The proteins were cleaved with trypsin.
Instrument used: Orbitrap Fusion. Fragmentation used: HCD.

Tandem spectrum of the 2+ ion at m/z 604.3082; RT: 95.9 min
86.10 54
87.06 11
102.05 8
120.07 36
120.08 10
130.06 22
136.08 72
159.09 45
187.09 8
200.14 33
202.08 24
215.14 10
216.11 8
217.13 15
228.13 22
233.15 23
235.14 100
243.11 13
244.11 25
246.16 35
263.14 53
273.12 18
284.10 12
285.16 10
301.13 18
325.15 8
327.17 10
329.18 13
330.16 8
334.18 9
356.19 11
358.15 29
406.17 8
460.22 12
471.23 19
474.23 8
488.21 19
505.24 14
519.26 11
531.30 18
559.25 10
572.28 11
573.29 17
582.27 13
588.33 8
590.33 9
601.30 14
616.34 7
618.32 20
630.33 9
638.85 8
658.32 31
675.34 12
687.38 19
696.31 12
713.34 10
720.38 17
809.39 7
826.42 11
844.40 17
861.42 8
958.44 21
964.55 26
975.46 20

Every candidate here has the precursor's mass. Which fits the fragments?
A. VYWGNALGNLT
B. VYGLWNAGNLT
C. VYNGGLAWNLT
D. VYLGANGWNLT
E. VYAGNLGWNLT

Best fit: E
Totals of matched b and y ions: 6 for A, 5 for B, 6 for C, 7 for D and 9 for E.

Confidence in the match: 0.99
What each peak is: y1 120.07, y2 233.15, b2 263.14, b3 334.18, b5 505.24, b6 618.32, b7 675.34, b8 861.42, b9 975.46, y1-H2O 102.05, y2-H2O 215.14, y3-H2O 329.18, y3-NH3 330.16, y5-H2O 572.28, b5-NH3 488.21, b6-NH3 601.30, b7-NH3 658.32, b8-NH3 844.40, b9-NH3 958.44, a2 235.14, a6 590.33, internal-NL-CO 200.14, internal-GW-CO 216.11, internal-NL 228.13, internal-AGN 243.11, internal-GW 244.11, internal-GNL 285.16, internal-WN 301.13, internal-AGNL 356.19, internal-GWN 358.15, internal-YAGN 406.17, internal-NLGW 471.23, imm(L/I) 86.10, imm(N) 87.06, imm(Y) 136.08, imm(W) 159.09